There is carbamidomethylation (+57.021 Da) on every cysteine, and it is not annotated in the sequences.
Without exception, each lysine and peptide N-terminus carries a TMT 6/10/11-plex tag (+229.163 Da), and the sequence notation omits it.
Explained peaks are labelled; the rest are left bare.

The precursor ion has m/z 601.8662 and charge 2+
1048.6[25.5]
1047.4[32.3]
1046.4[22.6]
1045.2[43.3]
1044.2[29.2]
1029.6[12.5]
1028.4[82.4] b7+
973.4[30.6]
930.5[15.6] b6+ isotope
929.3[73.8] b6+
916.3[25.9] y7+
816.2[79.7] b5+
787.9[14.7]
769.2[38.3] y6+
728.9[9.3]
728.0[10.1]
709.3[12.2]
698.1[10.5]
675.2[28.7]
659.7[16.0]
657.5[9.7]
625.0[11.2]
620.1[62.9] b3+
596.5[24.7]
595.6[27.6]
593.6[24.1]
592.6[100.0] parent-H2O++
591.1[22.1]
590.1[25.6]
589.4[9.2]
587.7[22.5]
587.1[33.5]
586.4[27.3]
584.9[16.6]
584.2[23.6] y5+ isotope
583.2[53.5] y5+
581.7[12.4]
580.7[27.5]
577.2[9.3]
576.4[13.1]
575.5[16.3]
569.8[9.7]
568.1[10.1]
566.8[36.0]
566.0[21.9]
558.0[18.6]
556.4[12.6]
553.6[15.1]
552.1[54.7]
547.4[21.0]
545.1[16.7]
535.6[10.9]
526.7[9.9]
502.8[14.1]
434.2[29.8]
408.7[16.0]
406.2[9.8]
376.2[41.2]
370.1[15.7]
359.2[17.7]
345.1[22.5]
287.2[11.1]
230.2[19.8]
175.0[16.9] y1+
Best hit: GFWPVLVR, near certain, 99%
PTMs: only the fixed ones | Molecular formula: C57[13C]4H92N13[15N]O11 | Calculated mass: 1201.7175 Da | Backbone bonds with an ion: 6 of 7 | Source protein: Solute carrier family 25, member 53 (Slc25a53, A2AF28) | Position in protein: 217-224 | Species: Mus musculus | Neutral mass: 1201.718 Da | Residues whose order the peaks leave open: P4-V5

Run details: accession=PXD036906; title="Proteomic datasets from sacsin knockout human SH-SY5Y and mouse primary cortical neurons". The biological material was derived from Mus musculus. The peptides come from proteins digested with trypsin. Ions fragmented via CID. Fragment masses are of low resolution, good to about 0.5 m/z.